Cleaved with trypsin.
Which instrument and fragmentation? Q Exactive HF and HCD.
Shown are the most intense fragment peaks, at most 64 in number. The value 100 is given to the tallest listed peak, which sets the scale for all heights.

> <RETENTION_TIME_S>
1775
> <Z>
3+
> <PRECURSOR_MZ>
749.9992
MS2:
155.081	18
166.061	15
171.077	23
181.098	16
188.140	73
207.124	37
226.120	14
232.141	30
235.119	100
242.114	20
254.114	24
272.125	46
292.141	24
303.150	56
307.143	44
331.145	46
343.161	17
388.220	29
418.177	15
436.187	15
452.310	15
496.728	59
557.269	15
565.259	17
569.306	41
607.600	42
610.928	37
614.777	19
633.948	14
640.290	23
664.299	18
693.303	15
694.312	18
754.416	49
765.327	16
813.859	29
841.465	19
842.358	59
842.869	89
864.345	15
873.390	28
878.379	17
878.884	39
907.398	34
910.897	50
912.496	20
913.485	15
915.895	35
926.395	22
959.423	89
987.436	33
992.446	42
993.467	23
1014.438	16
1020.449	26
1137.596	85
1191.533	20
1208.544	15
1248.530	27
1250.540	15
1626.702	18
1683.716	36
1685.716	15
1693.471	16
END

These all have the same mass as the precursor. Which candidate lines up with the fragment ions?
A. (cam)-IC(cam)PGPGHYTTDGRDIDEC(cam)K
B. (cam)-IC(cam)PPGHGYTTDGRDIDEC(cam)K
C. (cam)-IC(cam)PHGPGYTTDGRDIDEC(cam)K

C, (cam)-IC(cam)PHGPGYTTDGRDIDEC(cam)K. b and y ions matched to peaks: 9 for A, 10 for B and 14 for C.

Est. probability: 0.90
Annotated peaks: PHG internal at 292.141, a2+ at 303.150, y2+ at 307.143, b2+ at 331.145, y3-H2O+ at 418.177, y3+ at 436.187, y8++ at 496.728, b4+ at 565.259, y16+++ at 607.600, y5+ at 664.299, y13++ at 765.327, y14++ at 813.859, y15++ at 842.358, y16++ at 910.897, y17++ at 959.423, y8+ at 992.446, y14+ at 1626.702, y15+ at 1683.716